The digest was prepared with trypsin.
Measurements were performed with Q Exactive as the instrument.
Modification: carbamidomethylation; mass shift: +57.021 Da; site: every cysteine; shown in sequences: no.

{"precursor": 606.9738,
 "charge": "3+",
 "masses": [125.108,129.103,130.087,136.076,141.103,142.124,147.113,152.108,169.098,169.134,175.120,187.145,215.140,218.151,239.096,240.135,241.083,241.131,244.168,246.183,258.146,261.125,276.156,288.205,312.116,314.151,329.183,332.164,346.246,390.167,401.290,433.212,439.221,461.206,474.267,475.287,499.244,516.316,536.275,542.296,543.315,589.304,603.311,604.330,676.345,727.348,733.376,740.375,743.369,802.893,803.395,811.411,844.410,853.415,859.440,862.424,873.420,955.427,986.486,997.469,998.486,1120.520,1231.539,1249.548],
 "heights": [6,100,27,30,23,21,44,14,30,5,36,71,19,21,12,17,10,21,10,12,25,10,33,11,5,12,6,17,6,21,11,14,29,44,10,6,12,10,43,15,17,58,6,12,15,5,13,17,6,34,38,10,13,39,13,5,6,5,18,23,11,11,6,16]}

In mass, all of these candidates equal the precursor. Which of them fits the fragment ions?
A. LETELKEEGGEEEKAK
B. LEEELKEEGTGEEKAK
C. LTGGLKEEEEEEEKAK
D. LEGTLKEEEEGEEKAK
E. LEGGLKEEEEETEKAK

LTGGLKEEEEEEEKAK, candidate C.

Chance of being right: 0.99
Labelled peaks:
y1-18: 129.103
y1-17: 130.087
y1: 147.113
a2: 187.145
b2: 215.140
y2: 218.151
a3: 244.168
b4: 329.183
y3: 346.246
y4: 475.287
y5: 604.330
y6: 733.376
y14^2+: 802.893
y14^2+ 13C: 803.395
y7-18: 844.410
y15^2+: 853.415
y7: 862.424
y10-18: 1231.539
y10: 1249.548